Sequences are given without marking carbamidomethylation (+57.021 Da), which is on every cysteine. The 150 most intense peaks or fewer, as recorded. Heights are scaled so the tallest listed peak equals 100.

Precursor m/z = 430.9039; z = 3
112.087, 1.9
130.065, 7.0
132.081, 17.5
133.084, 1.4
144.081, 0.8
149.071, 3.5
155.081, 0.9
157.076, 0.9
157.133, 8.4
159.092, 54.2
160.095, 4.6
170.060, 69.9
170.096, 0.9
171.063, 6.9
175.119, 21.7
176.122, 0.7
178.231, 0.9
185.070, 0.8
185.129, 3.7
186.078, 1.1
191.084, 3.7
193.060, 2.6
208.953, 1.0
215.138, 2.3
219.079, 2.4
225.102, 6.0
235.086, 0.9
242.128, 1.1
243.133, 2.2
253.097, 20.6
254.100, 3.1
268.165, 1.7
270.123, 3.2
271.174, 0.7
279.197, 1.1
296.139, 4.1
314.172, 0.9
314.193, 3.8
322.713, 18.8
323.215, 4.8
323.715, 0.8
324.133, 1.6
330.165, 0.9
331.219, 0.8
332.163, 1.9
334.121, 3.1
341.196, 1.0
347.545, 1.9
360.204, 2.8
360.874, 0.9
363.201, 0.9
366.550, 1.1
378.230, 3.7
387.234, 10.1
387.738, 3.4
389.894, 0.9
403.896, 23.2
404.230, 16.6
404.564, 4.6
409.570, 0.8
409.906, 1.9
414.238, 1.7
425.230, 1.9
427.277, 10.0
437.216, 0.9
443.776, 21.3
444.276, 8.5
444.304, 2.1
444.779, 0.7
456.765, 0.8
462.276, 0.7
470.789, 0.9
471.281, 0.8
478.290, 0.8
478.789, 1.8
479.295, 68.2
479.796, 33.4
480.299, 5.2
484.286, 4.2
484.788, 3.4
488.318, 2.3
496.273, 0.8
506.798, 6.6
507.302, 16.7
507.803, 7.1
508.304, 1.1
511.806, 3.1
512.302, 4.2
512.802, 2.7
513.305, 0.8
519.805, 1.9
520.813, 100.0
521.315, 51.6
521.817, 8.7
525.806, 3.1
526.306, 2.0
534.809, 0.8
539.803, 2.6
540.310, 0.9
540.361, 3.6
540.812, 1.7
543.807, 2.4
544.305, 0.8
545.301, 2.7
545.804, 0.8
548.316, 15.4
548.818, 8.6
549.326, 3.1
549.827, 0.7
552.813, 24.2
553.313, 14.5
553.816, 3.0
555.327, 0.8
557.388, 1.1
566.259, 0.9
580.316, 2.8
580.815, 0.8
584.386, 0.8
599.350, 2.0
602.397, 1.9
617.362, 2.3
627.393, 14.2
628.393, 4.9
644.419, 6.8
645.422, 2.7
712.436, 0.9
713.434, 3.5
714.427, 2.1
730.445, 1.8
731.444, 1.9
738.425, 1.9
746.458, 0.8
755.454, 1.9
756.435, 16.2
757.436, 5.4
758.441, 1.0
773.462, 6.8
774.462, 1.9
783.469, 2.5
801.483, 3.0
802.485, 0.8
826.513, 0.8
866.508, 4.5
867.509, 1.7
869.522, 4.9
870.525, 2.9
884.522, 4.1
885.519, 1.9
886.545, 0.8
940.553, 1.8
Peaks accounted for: 112.087: immonium R-NH3 | 157.133: int AL-CO | 159.092: immonium W | 160.095: immonium W M+1 | 175.119: y_1+ | 176.122: y_1+ M+1 | 185.129: int AL | 191.084: int M[Oxidation]A-CO | 215.138: int LE-CO | 219.079: int M[Oxidation]A | 243.133: int LE | 270.123: b_2-CH4SO+ | 279.197: y_4++ | 314.172: int ALE | 314.193: y_2-NH3+ | 322.713: y_5++ | 323.215: y_5++ M+1 | 323.715: y_5++ M+2 | 330.165: int LES | 331.219: y_2+ | 332.163: int M[Oxidation]AL | 334.121: b_2+ | 378.230: y_6-H2O++ | 387.234: y_6++ | 387.738: y_6++ M+1 | 409.570: precursor-CH4SO+++ | 425.230: precursor-NH3+++ | 427.277: y_3-NH3+ | 443.776: y_7++ | 444.276: y_7++ M+1 | 444.304: y_3+ | 444.779: y_7++ M+2 | 479.295: y_8++ | 479.796: y_8++ M+1 | 480.299: y_8++ M+2 | 520.813: y_9-CH4SO++ | 521.315: y_9-CH4SO++ M+1 | 521.817: y_9-CH4SO++ M+2 | 540.361: y_4-NH3+ | 543.807: y_9-H2O++ | 544.305: y_9-H2O++ M+1 | 552.813: y_9++ | 553.313: y_9++ M+1 | 553.816: y_9++ M+2 | 557.388: y_4+ | 627.393: y_5-NH3+ | 628.393: y_5-NH3+ M+1 | 644.419: y_5+ | 645.422: y_5+ M+1 | 755.454: y_6-H2O+ | 756.435: y_6-NH3+ | 757.436: y_6-NH3+ M+1 | 758.441: y_6-NH3+ M+2 | 773.462: y_6+ | 774.462: y_6+ M+1 | 869.522: y_7-NH3+ | 870.525: y_7-NH3+ M+1 | 886.545: y_7+ | 940.553: y_8-NH3+
Suggested sequence: WM[Oxidation]ALESILRR
Certainty: 0.99
PTMs: oxidation on M2
Theoretical neutral mass: 1289.6914 Da
Precursor mass error: -1.2 ppm
Matched intensity: 62%
Source protein: Receptor tyrosine-protein kinase erbB-2 (ERBB2, P04626)
Protein positions: 888-897
Species: Homo sapiens

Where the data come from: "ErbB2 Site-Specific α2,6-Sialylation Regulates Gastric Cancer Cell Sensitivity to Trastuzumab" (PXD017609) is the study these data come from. organism=Homo sapiens. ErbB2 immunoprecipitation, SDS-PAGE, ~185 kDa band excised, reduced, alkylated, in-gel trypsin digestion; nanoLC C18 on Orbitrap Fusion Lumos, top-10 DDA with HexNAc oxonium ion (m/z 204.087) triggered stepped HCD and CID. Sample details: material: ErbB2 immunoprecipitate, gel band. Digestion enzyme: trypsin. The method of fragmentation was HCD.